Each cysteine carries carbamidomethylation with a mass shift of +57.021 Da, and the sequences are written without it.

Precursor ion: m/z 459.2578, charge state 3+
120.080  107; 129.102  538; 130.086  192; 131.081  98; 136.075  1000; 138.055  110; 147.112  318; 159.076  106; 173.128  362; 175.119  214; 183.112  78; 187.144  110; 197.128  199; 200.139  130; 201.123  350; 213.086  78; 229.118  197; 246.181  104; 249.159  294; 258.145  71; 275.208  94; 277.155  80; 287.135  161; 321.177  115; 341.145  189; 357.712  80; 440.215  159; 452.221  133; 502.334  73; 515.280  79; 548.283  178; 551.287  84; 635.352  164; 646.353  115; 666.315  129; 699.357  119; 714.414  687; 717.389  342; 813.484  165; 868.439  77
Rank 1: LYSAQVPDQVKK
Chance of being right: 99%
Alternatives: nothing close
PTMs: none
Theoretical neutral mass: 1374.7507 Da
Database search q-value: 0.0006
Measured neutral mass: 1374.752 Da
Order taken from the database: L1-Y2, S3-Q5, P7-D8, Q9-V10
Peaks accounted for: y1-H2O = 129.102, y1-NH3 = 130.086, Y immonium = 136.075, y1 = 147.112, a2 = 249.159, y2 = 275.208, b2 = 277.155, internal-SAQ = 287.135, internal-PDQ = 341.145, y6^2 = 357.712, internal-QVPD = 440.215, y4 = 502.334, y6 = 714.414, y7 = 813.484

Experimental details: Sample details: organism: Dichocoenia stokesii; material: coral nubbin (tissue with skeleton). The protein sample was treated with trypsin for digestion. Acquisition was done on Orbitrap Fusion Lumos.